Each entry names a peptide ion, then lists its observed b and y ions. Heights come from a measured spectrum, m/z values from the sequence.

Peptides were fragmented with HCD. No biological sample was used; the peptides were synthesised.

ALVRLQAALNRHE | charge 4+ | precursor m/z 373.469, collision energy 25
436.249 / 100 <y11^3+>, 473.944 / 26 <y12^3+>, 555.263 / 14 <y4>, 668.347 / 11 <y5>, 185.128 / 6 <b2>, 403.227 / 6 <y10^3+>, 334.677 / 5 <y5^2+>, 148.060 / 4 <y1>, 370.196 / 4 <y6^2+>, 405.714 / 4 <y7^2+>
739.385 / 3 <y6>, 285.119 / 2 <y2>, 441.220 / 2 <y3>, 604.336 / 2 <y10^2+>, 653.871 / 2 <y11^2+>, 681.441 / 2 <b6>, 752.478 / 2 <b7>, 810.422 / 2 <y7>, 278.135 / 1 <y4^2+>, 341.224 / 1 <b6^2+>
526.286 / 1 <y9^2+>

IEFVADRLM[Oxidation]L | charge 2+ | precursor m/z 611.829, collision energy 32
243.134 / 100 <b2>, 734.387 / 83 <y6>, 980.523 / 65 <y8>, 833.455 / 40 <y7>, 390.202 / 24 <b3>, 663.349 / 18 <y5>, 1109.566 / 14 <y9>, 548.323 / 8 <y4>, 279.137 / 5 <y2>, 831.436 / 5 <b7>
1091.555 / 3 <b9>, 417.231 / 2 <y7^2+>, 944.520 / 2 <b8>, 392.221 / 1 <y3>, 489.271 / 1 <b4>

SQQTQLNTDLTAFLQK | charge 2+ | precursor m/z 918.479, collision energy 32
1150.610 / 100 <y10>, 216.098 / 95 <b2>, 1263.694 / 74 <y11>, 535.324 / 67 <y4>, 606.361 / 53 <y5>, 1036.567 / 51 <y9>, 388.255 / 49 <y3>, 344.156 / 46 <b3>, 707.409 / 45 <y6>, 1492.801 / 42 <y13>
275.171 / 36 <y2>, 445.204 / 34 <b4>, 935.520 / 33 <y8>, 820.493 / 32 <y7>, 1391.753 / 32 <y12>, 686.347 / 17 <b6>, 147.113 / 15 <y1>, 901.437 / 9 <b8>, 573.263 / 7 <b5>, 1620.859 / 7 <y14>

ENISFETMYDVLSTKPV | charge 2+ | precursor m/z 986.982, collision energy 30
244.093 / 100 <b2>, 215.139 / 88 <y2>, 531.314 / 29 <y5>, 343.234 / 22 <y3>, 357.177 / 20 <b3>, 1253.645 / 19 <y11>, 644.398 / 15 <y6>, 1021.556 / 13 <y9>, 1616.788 / 12 <y14>, 1382.687 / 11 <y12>
1529.756 / 11 <y13>, 1152.597 / 10 <y10>, 444.209 / 8 <b4>, 858.493 / 8 <y8>, 743.466 / 7 <y7>, 444.282 / 5 <y4>, 720.320 / 5 <b6>, 591.277 / 3 <b5>

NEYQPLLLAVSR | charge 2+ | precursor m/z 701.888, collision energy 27
868.561 / 100 <y8>, 244.093 / 28 <b2>, 407.156 / 24 <b3>, 996.620 / 22 <y9>, 1159.683 / 17 <y10>, 434.784 / 7 <y8^2+>, 535.215 / 7 <b4>, 545.341 / 7 <y5>, 432.257 / 6 <y4>, 658.425 / 5 <y6>
262.151 / 3 <y2>, 771.509 / 3 <y7>, 361.219 / 2 <y3>

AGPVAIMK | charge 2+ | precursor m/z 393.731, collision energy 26
329.701 / 100 <y6^2+>, 462.274 / 31 <y4>, 561.343 / 23 <y5>, 658.396 / 19 <y6>, 129.066 / 11 <b2>, 358.212 / 11 <y7^2+>, 715.417 / 11 <y7>, 278.153 / 9 <y2>, 147.113 / 8 <y1>, 391.237 / 6 <y3>
226.119 / 2 <b3>, 325.187 / 2 <b4>, 396.224 / 1 <b5>

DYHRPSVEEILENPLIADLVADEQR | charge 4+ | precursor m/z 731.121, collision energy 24
791.878 / 100 <b13^2+>, 618.284 / 52 <y5>, 717.353 / 43 <y6>, 896.947 / 43 <b15^2+>, 1046.521 / 37 <b18^2+>, 635.995 / 27 <b16^3+>, 1016.501 / 25 <y9>, 547.247 / 24 <y4>, 560.606 / 22 <b14^3+>, 598.300 / 19 <b15^3+>
945.464 / 19 <y8>, 734.857 / 16 <b12^2+>, 1129.585 / 14 <y10>, 528.255 / 10 <b13^3+>, 830.437 / 10 <y7>, 1103.063 / 10 <b19^2+>, 670.336 / 8 <b11^2+>, 953.489 / 8 <b16^2+>, 613.794 / 7 <b10^2+>, 659.674 / 7 <b17^3+>
840.405 / 7 <b14^2+>, 303.178 / 5 <y2>, 432.220 / 5 <y3>, 698.016 / 4 <b18^3+>, 175.119 / 3 <y1>, 490.240 / 3 <b12^3+>, 557.252 / 3 <b9^2+>, 989.007 / 3 <b17^2+>, 735.711 / 2 <b19^3+>, 768.734 / 2 <b20^3+>
359.180 / 1 <y6^2+>, 565.296 / 1 <y10^2+>, 572.258 / 1 <b4>

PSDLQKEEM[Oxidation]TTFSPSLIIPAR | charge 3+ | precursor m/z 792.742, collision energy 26
866.546 / 100 <y8>, 953.578 / 44 <y9>, 433.777 / 32 <y8^2+>, 1100.646 / 31 <y10>, 343.209 / 24 <y3>, 569.377 / 23 <y5>, 456.293 / 19 <y4>, 541.262 / 18 <b5>, 769.493 / 18 <y7>, 300.119 / 11 <b3>
682.461 / 10 <y6>, 185.092 / 9 <b2>, 755.840 / 9 <b13^2+>, 413.203 / 8 <b4>, 477.293 / 8 <y9^2+>, 1510.673 / 8 <b13>, 638.790 / 7 <b11^2+>, 1201.694 / 7 <y11>, 588.266 / 5 <b10^2+>, 927.442 / 5 <b8>
175.119 / 4 <y1>, 669.357 / 4 <b6>, 712.324 / 4 <b12^2+>, 847.883 / 4 <b15^2+>, 918.482 / 4 <y16^2+>, 1074.477 / 4 <b9>, 1096.567 / 4 <y19^2+>, 1140.083 / 4 <y20^2+>, 1276.573 / 4 <b11>, 1423.641 / 4 <b12>
798.399 / 3 <b7>, 960.967 / 3 <b17^2+>, 1175.525 / 3 <b10>, 1302.742 / 3 <y12>, 537.742 / 2 <b9^2+>, 1039.054 / 2 <y18^2+>, 550.827 / 1 <y10^2+>, 904.425 / 1 <b16^2+>, 982.512 / 1 <y17^2+>, 1017.509 / 1 <b18^2+>

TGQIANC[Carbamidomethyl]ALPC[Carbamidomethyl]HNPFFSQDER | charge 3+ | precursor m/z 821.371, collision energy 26
1031.947 / 100 <y17^2+>, 767.331 / 99 <y12^2+>, 996.428 / 52 <y16^2+>, 1088.489 / 52 <y18^2+>, 287.135 / 42 <b3>, 1025.469 / 30 <y8>, 939.406 / 20 <y15^2+>, 1533.654 / 19 <y12>, 823.873 / 17 <y13^2+>, 304.162 / 15 <y2>
859.391 / 14 <y14^2+>, 400.219 / 10 <b4>, 929.451 / 9 <b9>, 781.348 / 7 <y6>, 1139.512 / 7 <y9>, 471.256 / 6 <b5>, 638.789 / 6 <y10^2+>, 816.367 / 6 <b8>, 159.076 / 5 <b2>, 634.279 / 5 <y5>
1152.518 / 5 <y19^2+>, 513.238 / 4 <y8^2+>, 719.322 / 4 <b13^2+>, 1079.975 / 4 <b19^2+>, 1276.571 / 4 <y10>, 585.299 / 2 <b6>, 718.804 / 2 <y11^2+>, 175.119 / 1 <y1>, 928.416 / 1 <y7>